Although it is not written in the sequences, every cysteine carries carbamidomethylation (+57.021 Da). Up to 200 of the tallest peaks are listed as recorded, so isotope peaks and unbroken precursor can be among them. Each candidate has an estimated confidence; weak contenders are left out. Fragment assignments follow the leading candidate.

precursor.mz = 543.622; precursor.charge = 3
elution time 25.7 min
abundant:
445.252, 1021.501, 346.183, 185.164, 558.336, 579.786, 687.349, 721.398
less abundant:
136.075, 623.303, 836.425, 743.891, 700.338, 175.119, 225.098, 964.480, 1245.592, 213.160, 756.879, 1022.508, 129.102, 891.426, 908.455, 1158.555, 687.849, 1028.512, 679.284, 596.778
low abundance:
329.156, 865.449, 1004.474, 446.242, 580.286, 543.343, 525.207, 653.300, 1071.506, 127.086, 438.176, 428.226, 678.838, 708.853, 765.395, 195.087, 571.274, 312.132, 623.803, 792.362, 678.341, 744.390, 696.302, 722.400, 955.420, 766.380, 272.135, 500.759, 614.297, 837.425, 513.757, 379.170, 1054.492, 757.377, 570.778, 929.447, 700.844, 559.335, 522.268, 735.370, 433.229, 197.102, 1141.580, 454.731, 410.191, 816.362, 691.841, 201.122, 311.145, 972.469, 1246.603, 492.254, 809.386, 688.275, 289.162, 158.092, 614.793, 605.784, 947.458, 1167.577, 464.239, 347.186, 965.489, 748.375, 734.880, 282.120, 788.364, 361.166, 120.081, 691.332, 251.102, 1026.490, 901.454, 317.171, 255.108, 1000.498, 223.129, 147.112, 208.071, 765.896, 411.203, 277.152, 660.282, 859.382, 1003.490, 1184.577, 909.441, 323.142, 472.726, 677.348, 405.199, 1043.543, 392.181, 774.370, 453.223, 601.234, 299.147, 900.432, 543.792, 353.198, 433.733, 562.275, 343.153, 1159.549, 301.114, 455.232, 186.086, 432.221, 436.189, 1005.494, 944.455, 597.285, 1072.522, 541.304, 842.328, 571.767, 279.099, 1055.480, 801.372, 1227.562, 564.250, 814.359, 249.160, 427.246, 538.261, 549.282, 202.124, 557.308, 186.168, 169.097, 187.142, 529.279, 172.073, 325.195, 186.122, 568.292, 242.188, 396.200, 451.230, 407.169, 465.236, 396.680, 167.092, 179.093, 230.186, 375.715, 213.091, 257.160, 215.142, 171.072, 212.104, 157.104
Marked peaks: {"136.075": "imm Y", "158.092": "y(1)-NH3+", "167.092": "internal-HG-CO", "172.073": "internal-GN", "175.119": "y(1)+", "185.164": "a(2)+", "186.086": "internal-GQ", "186.168": "a(2)+ M+1", "195.087": "internal-HG", "197.102": "internal-SH-CO", "213.160": "b(2)+", "223.129": "y(4)++", "225.098": "internal-SH", "249.160": "internal-YL-CO", "251.102": "internal-DY-CO", "272.135": "y(2)-NH3+", "277.152": "internal-YL", "279.099": "internal-DY", "282.120": "internal-SHG", "289.162": "y(2)+", "301.114": "internal-GQD", "329.156": "y(3)-NH3+", "346.183": "y(3)+", "347.186": "y(3)+ M+1", "392.181": "internal-DYL", "396.200": "internal-K[Carbamyl]SH", "428.226": "y(4)-NH3+", "438.176": "internal-HGQD", "445.252": "y(4)+", "453.223": "internal-K[Carbamyl]SHG", "454.731": "b(8)++", "455.232": "b(8)++ M+1", "541.304": "y(5)-NH3+", "558.336": "y(5)+", "559.335": "y(5)+ M+1", "570.778": "y(10)-H2O++", "571.274": "y(10)-NH3++", "579.786": "y(10)++", "580.286": "y(10)++ M+1", "614.297": "y(11)-H2O++", "614.793": "y(11)-H2O++ M+1", "623.303": "y(11)++", "623.803": "y(11)++ M+1", "700.338": "y(12)-NH3++", "700.844": "y(12)-NH3++ M+1", "708.853": "y(12)++", "721.398": "y(6)+", "722.400": "y(6)+ M+1", "756.879": "y(13)-NH3++", "757.377": "y(13)-NH3++ M+1", "765.395": "y(13)++", "765.896": "y(13)++ M+1", "836.425": "y(7)+", "837.425": "y(7)+ M+1", "891.426": "b(8)-NH3+", "908.455": "b(8)+", "947.458": "y(8)-NH3+", "964.480": "y(8)+", "965.489": "y(8)+ M+1", "1003.490": "y(9)-H2O+", "1004.474": "y(9)-NH3+", "1021.501": "y(9)+", "1022.508": "y(9)+ M+1", "1054.492": "b(9)-NH3+", "1071.506": "b(9)+", "1158.555": "y(10)+", "1159.549": "y(10)+ M+1", "1167.577": "b(10)-NH3+", "1245.592": "y(11)+", "1246.603": "y(11)+ M+1"}
Best candidate: VLK[Carbamyl]SHGQDYLVGNR, 0.90
Chemical formula: C70H113N23O22 | Share of listed intensity explained: 67% | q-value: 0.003 | Order taken from the database: none

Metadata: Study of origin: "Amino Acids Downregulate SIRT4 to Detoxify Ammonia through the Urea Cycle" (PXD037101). Sample organism: Mus musculus. Recorded for this sample: material: liver; extract: carbamyl-lysine peptide immunoenrichment. The digestion used trypsin. How were the spectra acquired? On Orbitrap Fusion Lumos, using HCD.